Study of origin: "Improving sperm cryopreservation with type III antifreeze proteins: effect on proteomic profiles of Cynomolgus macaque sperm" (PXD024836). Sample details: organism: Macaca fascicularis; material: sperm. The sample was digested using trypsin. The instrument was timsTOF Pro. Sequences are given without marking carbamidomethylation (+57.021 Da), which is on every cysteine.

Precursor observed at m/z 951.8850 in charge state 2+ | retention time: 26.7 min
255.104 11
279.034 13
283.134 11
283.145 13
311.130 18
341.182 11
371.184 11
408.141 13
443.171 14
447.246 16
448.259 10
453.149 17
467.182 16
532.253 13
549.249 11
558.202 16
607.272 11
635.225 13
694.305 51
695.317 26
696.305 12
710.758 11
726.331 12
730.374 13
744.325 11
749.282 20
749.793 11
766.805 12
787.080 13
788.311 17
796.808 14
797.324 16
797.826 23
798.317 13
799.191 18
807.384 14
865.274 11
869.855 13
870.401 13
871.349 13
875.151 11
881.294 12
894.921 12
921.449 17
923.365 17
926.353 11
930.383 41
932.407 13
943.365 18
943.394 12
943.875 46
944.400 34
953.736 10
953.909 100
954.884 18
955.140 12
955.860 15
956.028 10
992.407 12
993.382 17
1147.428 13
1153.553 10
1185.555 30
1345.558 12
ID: FYCSCYTNLSCKEK[+43.0058] 0.20; else FYCSCYTNLSCK[+43.0058]EK 0.20
The peaks do not settle the modification site.
Measured neutral mass: 1901.755 Da
Interpreted peaks (top candidate): 1185.555 y9, 788.311 y12-17^2, 921.449 y7, 558.202 b4, 443.171 a3, 283.145 a2, 869.855 y13-17^2, 881.294 b6